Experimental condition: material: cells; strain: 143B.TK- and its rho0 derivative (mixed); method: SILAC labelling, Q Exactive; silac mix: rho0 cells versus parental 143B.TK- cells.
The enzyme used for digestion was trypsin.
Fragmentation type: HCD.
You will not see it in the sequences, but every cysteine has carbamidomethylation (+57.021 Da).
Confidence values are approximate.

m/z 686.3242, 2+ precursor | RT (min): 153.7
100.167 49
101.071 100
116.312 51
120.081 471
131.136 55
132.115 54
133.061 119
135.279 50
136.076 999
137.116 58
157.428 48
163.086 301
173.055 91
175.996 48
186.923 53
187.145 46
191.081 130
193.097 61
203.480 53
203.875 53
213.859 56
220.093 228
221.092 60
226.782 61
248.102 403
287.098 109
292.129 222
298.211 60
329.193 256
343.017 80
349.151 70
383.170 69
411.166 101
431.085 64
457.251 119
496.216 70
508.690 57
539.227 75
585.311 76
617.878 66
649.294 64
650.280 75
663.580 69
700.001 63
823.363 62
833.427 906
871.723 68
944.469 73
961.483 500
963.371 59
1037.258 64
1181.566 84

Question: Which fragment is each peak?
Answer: {"immonium Y": 136.08, "y7": 833.43, "y8": 961.48, "immonium F": 120.08, "b2": 248.10, "a1": 163.09, "y3": 329.19, "int YQ": 292.13, "b1": 191.08, "y4": 457.25, "b3": 411.17, "immonium Q": 101.07, "y10": 1181.57, "y5": 585.31, "b4": 539.23, "int GYQF": 496.22, "int GYQ": 349.15, "a3": 383.17, "int GY-CO": 193.10, "int GY": 221.09}

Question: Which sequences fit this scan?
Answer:
* [Carbamyl]-FGYQFTQQGPR	99%

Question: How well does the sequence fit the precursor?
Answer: With a calculated m/z of 686.3257, the error comes to -2.1 ppm.

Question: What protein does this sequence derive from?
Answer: Tropomodulin-3 (TMOD3, Q9NYL9), residues 318 to 328.

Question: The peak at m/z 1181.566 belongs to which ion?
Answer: Ion: y10. m/z: 1181.566. Corresponds to the last 10 residues (GYQFTQQGPR), charge 1+.